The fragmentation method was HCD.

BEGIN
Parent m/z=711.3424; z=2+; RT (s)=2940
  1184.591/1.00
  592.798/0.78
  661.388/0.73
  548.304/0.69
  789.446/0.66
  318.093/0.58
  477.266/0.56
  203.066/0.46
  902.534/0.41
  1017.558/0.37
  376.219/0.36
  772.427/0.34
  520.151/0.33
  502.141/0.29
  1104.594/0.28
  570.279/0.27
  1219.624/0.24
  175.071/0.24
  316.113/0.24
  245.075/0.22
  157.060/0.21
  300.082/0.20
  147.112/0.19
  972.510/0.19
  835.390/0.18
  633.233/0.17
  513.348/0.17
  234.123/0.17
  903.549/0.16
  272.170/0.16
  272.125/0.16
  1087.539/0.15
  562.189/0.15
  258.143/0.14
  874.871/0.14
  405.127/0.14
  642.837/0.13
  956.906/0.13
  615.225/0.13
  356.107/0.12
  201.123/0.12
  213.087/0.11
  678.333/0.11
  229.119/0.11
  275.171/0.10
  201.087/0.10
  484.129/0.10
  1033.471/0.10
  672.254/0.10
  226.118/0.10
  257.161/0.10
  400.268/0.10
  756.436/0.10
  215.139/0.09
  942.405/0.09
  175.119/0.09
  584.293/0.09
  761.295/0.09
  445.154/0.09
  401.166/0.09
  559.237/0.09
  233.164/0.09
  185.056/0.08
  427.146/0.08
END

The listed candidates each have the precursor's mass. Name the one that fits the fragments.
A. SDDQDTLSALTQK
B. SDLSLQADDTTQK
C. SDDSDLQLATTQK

C

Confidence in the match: 0.99
Matched peaks: y6 = 661.39, y5 = 548.30, y7 = 789.45, b3 = 318.09, y4 = 477.27, b2 = 203.07, y8 = 902.53, y9 = 1017.56, y3 = 376.22, y7-17 = 772.43, b5 = 520.15, b5-18 = 502.14, y10 = 1104.59, y11 = 1219.62, a2 = 175.07, b3-18 = 300.08, y1 = 147.11, b6 = 633.23, y2-17 = 258.14, b4 = 405.13, b6-18 = 615.23, internal-DL-28 = 201.12, internal-DL = 229.12, y2 = 275.17, y2-18 = 257.16, b7 = 761.30, b2-18 = 185.06